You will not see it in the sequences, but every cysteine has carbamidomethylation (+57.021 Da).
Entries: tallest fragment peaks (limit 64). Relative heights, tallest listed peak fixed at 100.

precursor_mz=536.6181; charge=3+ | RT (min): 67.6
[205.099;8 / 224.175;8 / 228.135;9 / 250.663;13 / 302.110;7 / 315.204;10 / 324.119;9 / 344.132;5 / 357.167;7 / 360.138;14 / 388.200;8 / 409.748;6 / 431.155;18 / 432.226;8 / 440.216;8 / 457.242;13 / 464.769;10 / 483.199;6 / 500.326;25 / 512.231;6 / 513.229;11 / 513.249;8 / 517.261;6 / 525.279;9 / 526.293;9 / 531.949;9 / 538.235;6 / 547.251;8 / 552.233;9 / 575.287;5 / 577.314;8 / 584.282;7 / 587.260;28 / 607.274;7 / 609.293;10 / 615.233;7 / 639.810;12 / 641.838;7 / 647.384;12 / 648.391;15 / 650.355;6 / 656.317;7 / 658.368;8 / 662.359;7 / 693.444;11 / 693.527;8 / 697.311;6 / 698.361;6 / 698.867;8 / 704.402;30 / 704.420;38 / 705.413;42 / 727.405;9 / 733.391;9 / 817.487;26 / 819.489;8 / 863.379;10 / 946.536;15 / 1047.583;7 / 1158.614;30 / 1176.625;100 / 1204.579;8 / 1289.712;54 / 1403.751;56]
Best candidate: GFNIETELGFGKPAK [0.99]
Modified residues: none
Monoisotopic mass: 1606.8355 Da
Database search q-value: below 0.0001
Protein match: Divalent metal cation transporter MntH (mntH, A5FLF3)
Protein's organism: Flavobacterium johnsoniae
Measured neutral mass: 1606.832 Da
Residues the ladder does not order: G1-F2, G11-K12, P13-K15
Fragment ions: [(205.099, "b2"), (228.135, "internal-NI"), (250.663, "y5(2+)"), (302.110, "b3-NH3"), (315.204, "y3"), (360.138, "internal-ETE"), (432.226, "b4"), (464.769, "y9-H2O(2+)"), (500.326, "y5"), (647.384, "y6"), (704.402, "y7"), (817.487, "y8"), (946.536, "y9"), (1047.583, "y10"), (1158.614, "y11-H2O"), (1176.625, "y11"), (1289.712, "y12"), (1403.751, "y13")]

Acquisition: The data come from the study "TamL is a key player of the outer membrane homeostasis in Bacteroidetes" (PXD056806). Material from Flavobacterium johnsoniae was analysed. The sample: medium: CYE medium. The digest was prepared with trypsin. Measured on timsTOF Pro.